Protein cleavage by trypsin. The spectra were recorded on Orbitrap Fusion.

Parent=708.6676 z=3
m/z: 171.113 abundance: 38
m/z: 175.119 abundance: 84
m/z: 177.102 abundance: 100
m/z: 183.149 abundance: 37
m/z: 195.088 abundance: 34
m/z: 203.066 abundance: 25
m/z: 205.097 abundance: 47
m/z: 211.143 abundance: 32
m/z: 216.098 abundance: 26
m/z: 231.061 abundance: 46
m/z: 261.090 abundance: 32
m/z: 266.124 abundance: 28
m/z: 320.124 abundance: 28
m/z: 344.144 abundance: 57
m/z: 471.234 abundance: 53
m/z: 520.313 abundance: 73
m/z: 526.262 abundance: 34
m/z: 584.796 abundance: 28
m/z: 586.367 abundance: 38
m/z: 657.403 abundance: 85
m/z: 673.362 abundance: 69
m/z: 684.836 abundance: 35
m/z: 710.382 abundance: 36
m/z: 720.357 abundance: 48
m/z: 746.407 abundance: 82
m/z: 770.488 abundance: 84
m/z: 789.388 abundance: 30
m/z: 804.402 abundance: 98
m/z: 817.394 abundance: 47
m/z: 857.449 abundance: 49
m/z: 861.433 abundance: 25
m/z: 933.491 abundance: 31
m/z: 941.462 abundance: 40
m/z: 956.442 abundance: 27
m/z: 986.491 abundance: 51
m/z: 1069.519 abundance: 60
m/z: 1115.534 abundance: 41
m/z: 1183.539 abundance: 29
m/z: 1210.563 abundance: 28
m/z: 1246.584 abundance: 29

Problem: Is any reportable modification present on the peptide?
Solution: Modifications to report: none.

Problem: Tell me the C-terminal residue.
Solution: It is arginine (R).

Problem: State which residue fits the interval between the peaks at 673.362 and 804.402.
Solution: The distance between the peaks is 131.040, which fits the residue mass of methionine (M), 131.040.

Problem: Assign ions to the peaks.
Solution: y1 175.119 | y5 673.362 | y6 804.402 | y7 941.462 | y7²⁺ 471.234 | y9 1069.519 | y10²⁺ 584.796 | y12²⁺ 684.836 | y13²⁺ 720.357 | y15²⁺ 817.394 | b2 231.061 | b3 344.144 | b12 1183.539 | y9-H2O²⁺ 526.262 | a2 203.066 | internal GH 195.088 | internal GHA 266.124

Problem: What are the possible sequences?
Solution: DDLFGHAAEVGAHMQEQLR (99%)
Likely interfering peptide: GFDSFDPEPYLK [z=2] - b2 205.097 | b3 320.124 | y4 520.313 | y6 746.407 | y7 861.433 | y10 1210.563